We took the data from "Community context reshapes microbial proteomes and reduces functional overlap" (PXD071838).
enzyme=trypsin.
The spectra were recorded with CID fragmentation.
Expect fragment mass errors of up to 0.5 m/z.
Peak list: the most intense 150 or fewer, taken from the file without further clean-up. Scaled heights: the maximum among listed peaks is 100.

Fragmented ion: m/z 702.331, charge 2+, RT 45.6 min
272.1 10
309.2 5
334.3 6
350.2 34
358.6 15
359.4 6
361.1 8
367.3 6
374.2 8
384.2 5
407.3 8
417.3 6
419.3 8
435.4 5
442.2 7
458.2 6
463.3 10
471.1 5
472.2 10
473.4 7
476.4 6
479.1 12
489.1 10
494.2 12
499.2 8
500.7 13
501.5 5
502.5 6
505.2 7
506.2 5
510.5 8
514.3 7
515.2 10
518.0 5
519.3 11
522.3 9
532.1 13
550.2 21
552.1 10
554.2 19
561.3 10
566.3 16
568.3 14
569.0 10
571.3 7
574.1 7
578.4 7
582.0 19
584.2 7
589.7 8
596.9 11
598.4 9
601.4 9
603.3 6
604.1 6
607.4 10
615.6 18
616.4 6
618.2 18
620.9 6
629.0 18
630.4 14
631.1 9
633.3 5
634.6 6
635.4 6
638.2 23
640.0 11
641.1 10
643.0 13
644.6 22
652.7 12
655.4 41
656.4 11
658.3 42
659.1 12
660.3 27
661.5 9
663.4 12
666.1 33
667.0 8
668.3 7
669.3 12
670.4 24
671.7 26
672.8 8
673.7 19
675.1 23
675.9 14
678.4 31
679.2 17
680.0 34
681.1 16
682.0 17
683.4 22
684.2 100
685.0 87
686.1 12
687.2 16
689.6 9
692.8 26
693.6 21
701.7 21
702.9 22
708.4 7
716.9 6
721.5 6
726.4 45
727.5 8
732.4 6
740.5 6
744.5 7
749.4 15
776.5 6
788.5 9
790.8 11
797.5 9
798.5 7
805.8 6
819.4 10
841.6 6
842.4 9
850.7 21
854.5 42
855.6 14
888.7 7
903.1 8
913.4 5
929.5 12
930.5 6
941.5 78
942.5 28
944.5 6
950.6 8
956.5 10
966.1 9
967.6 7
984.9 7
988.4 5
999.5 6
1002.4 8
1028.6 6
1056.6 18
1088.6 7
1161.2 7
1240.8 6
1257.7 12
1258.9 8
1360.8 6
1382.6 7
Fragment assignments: 350.2 -> b(3); 407.3 -> y(3); 463.3 -> b(4); 522.3 -> a(5); 550.2 -> b(5); 554.2 -> y(4); 601.4 -> y(11)++; 607.4 -> b(6); 655.4 -> y(5); 656.4 -> y(5) isotope; 660.3 -> b(7)-H2O; 678.4 -> b(7); 679.2 -> b(7) isotope; 708.4 -> y(6)-H2O; 726.4 -> y(6); 727.5 -> y(6) isotope; 749.4 -> b(8); 797.5 -> y(7); 854.5 -> y(8); 855.6 -> y(8) isotope; 941.5 -> y(9); 942.5 -> y(9) isotope; 1257.7 -> b(12)
Putative peptide: SDFISGAATM(ox)M(ox)IK (99%)
Formula: C59H98N14O21S2; Theoretical neutral mass: 1402.6472 Da; Intensity explained: 25%; Cleavages seen: 10 of 12; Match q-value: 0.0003; Protein match: ABC-type glycerol-3-phosphate transport system, substrate-binding protein (SAMN02745229_03858, A0A1M6F6Y6); Organism: Butyrivibrio fibrisolvens; Precursor neutral mass: 1402.647 Da